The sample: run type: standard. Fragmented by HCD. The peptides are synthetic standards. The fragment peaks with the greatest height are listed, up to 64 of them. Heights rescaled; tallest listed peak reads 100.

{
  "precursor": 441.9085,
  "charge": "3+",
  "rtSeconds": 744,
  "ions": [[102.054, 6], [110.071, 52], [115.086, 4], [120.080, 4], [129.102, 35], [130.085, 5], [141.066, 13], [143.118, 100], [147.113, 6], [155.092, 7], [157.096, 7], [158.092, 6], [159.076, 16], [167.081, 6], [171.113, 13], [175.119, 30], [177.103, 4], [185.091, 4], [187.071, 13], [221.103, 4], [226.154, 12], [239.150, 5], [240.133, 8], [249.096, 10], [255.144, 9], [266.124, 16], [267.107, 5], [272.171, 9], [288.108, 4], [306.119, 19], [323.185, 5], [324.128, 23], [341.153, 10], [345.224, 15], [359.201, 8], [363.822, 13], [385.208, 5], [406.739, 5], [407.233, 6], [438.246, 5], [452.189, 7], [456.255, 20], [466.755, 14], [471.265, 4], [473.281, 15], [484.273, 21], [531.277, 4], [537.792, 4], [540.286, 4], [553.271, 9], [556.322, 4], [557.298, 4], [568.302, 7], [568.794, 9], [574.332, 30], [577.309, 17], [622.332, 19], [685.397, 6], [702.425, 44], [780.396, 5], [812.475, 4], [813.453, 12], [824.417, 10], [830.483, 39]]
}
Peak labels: 175.119: y1 +R | 345.224: y3 +GL | 473.281: y4 +Q | 574.332: y5 +T | 702.425: y6 +K | 830.483: y7 +Q | 484.273: y8^2+ +H | 577.309: y10^2+ +GE | 385.208: y10^3+ | 171.113: b2 +GI | 158.092: y1-NH3 | 456.255: y4-NH3 | 556.322: y5-H2O | 557.298: y5-NH3 | 685.397: y6-NH3 | 812.475: y7-H2O | 813.453: y7-NH3 | 406.739: y7-H2O^2+ | 407.233: y7-NH3^2+ | 540.286: y9-NH3^2+ | 568.302: y10-H2O^2+ | 568.794: y10-NH3^2+ | 143.118: a2 | 159.076: int. GE-CO | 187.071: int. GE | 249.096: int. EH-H2O | 266.124: int. HQ | 267.107: int. EH | 306.119: int. GEH-H2O | 324.128: int. GEH | 452.189: int. GEHQ | 102.054: imm E | 110.071: imm H
Putative peptide: GIGEHQKTQGLR
Est. probability: 99%
PTMs: none | Mass error: -1.4 ppm | Order not fixed by the main ion series: G1-I2, G3-E4, G10-L11